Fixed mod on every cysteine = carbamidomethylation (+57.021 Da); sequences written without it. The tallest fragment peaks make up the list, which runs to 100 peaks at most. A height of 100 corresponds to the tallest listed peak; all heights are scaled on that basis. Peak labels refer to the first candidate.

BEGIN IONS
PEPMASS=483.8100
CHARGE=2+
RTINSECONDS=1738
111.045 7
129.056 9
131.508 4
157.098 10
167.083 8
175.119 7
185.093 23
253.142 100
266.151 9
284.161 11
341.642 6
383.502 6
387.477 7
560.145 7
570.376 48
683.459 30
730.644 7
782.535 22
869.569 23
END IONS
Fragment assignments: y1 at 175.119; y5 at 570.376; y6 at 683.459; y7 at 782.535; y8 at 869.569; b2 at 185.093; b3 at 284.161; b2-H2O at 167.083; b3-H2O at 266.151; a2 at 157.098
Suggested sequence: PSVLGPLKR (high)
Monoisotopic mass: 965.6022 Da | Precursor error: +3.4 ppm | Share of listed intensity explained: 56% | Bond coverage: 5 of 8 | Observed mass: 965.605 Da | Order not shown by the fragments: G5-K8

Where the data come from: The sample material stems from Homo sapiens. Proteins were subjected to digestion with trypsin. Precursor fragmentation: HCD.